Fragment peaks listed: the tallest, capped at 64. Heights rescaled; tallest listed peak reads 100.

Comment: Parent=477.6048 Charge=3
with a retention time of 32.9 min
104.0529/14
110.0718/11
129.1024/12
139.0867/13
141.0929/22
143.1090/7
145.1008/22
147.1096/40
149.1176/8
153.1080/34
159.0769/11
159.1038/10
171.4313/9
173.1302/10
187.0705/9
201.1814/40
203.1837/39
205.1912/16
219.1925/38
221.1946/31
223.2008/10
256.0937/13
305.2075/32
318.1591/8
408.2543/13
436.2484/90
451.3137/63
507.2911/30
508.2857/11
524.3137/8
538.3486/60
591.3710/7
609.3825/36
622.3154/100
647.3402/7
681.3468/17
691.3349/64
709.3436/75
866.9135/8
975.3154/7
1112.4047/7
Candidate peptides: {"[+304.2054]-MADSLASK[+304.2054]": "moderate, 80%", "[+304.2054]-MADSIASK[+304.2054]": "very low, 20%"}
Marked peaks, assuming the first:
mz,ion
451.3137,y1
538.3486,y2
609.3825,y3
436.2484,b1
507.2911,b2
622.3154,b3
709.3436,b4
591.3710,y3-18
691.3349,b4-18
408.2543,a1
681.3468,a4
159.0769,AS internal
187.0705,AD internal
104.0529,imm. M
305.2075,cleaved tag

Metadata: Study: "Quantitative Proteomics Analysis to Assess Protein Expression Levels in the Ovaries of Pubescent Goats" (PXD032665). Species: Capra hircus. Sample details: strain: Anhui white goat; material: ovary; itraq mix: prepubertal and pubertal ovaries. The proteins underwent trypsin digestion. Spectra from Q Exactive HF.